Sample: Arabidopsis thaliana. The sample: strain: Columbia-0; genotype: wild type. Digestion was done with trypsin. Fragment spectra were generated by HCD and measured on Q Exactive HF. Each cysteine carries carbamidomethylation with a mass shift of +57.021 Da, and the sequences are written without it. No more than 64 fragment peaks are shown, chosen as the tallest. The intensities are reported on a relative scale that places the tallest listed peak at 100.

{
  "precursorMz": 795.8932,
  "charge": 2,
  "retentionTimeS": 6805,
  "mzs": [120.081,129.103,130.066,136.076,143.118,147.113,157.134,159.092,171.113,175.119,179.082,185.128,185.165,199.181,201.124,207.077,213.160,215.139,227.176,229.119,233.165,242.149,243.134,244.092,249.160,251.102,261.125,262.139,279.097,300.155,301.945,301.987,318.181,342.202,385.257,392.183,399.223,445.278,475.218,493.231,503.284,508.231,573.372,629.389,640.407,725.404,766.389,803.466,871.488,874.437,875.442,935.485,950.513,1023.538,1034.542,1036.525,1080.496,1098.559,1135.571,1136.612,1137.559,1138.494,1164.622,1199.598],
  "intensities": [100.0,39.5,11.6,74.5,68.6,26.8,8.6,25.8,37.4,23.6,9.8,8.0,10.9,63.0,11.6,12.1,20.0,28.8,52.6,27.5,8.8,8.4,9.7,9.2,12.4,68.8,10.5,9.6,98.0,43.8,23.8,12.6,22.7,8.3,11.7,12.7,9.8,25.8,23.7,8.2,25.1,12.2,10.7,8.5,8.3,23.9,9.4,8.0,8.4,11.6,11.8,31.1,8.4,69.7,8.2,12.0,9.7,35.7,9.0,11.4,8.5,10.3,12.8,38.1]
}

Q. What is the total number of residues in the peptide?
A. It contains 13 residues.

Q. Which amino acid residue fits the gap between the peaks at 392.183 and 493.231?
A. The interval measures 101.048 and matches threonine (T), residue mass 101.048.

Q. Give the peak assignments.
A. 279.097 = b2, 136.076 = imm Y, 251.102 = a2, 129.103 = y1-H2O, 1199.598 = y10, 1098.559 = y9, 935.485 = y8, 147.113 = y1, 503.284 = y4, 475.218 = b4-H2O, 392.183 = b3, 262.139 = y2, 871.488 = y8-CH4SO, 493.231 = b4

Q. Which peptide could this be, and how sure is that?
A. N(+0.98)YITYAM(+15.99)TLLQDK
Confidence: 98%
Alternatives: n/a

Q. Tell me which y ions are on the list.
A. y1, y2, y4, y8, y9 and y10.

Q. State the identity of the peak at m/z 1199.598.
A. What appears at m/z 1199.598 is y10, namely the last 10 residues (TYAMTLLQDK), charge 1+.